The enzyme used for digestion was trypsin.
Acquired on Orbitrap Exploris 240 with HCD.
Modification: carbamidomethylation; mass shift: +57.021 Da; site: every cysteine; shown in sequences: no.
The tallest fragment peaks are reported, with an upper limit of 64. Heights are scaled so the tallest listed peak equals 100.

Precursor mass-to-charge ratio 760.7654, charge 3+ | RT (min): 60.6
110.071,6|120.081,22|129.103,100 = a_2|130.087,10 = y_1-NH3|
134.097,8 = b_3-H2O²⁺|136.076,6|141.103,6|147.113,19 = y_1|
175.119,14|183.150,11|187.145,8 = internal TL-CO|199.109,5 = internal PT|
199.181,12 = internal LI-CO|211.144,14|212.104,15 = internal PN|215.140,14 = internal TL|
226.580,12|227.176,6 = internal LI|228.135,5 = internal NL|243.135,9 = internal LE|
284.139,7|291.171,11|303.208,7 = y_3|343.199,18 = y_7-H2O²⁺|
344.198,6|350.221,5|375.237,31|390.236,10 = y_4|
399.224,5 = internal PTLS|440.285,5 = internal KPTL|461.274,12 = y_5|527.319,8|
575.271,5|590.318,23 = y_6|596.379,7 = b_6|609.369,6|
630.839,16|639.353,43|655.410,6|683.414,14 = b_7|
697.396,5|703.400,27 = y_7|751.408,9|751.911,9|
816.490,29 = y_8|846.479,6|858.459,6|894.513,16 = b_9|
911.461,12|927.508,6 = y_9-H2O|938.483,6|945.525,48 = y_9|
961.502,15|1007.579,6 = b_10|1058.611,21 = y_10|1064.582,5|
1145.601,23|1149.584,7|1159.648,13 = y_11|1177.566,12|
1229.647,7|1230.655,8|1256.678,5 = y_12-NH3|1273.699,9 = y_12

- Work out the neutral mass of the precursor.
  That works out to 2279.274 Da: (m/z − 1.00728) × 3.

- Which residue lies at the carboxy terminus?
  K, that is, lysine.

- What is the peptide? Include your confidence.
  1) GVKPTLSPNLNTLELIEASGVK (firm, 99%)